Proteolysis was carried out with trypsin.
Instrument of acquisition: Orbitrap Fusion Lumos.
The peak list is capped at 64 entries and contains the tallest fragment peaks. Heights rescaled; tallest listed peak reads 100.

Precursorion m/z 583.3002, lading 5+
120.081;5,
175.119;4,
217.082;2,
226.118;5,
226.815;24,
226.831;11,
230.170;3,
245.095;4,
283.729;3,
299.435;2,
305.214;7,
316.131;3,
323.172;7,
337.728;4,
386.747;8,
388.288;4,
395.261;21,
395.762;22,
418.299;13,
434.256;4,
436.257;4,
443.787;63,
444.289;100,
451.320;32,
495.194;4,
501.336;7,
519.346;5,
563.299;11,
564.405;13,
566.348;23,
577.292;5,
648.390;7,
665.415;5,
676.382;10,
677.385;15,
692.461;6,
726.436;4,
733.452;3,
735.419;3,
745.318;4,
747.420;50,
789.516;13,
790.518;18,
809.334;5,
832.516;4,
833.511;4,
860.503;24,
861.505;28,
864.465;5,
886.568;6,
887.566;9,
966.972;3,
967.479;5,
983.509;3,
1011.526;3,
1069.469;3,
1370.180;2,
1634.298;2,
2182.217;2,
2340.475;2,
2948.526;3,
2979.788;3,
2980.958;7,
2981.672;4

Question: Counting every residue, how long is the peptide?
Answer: 19 residues long.

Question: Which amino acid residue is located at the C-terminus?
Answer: Residue: lysine (K).

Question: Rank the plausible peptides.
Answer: (+304.21)-ITESEFLWQHNQDPM(+15.99)AVDK(+304.21)
Match confidence: firm

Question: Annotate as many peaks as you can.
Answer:
ion	m/z
Imm-F	120.081
whole tag	305.214
b_1	418.299
y_1	451.320
b_2-H2O	501.336
b_2	519.346
y_2	566.348
b_3	648.390
y_3	665.415
b_4	735.419
b_5	864.465
b_13²⁺	966.972
b_13²⁺ iso1	967.479
b_6	1011.526
Probable co-eluting peptide: (+304.21)-EELAIPPQIK(+304.21) (3+), giving b_2 563.299, y_2 564.405, b_3 676.382, y_3 692.461, b_4 747.420, y_4 789.516, b_5 860.503, y_5 886.568